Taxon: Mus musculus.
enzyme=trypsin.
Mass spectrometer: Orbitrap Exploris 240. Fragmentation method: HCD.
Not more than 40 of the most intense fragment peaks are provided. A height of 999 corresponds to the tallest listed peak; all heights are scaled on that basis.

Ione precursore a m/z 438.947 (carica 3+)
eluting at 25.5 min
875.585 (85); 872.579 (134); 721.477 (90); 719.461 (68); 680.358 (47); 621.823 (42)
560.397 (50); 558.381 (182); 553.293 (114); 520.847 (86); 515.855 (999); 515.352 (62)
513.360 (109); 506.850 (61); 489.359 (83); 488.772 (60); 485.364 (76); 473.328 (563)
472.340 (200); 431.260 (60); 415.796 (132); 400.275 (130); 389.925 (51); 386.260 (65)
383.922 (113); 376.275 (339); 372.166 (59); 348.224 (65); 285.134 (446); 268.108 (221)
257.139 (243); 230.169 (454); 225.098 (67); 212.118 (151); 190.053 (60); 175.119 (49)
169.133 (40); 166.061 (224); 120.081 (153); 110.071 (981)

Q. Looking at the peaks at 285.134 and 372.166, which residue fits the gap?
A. Observed difference: 87.032. Matching residue: serine (S). Residue mass: 87.032.

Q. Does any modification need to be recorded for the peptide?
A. Yes, the peptide is modified: a TMT 6/10/11-plex tag on K5 and a TMT 6/10/11-plex tag on K7.

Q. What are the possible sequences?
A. FHSLK[+229.1629]PK[+229.1629]
Confidence: firm

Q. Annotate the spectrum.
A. 376.28 y1+, 473.33 y2+, 415.80 y3++, 472.34 y4++, 515.86 y5++, 389.93 y6+++, 285.13 b2+, 372.17 b3+, 506.85 y5-H2O++, 257.14 a2+, 225.10 int. HS, 558.38 int. SLK[+229.1629], 110.07 imm H, 120.08 imm F, 230.17 tag ion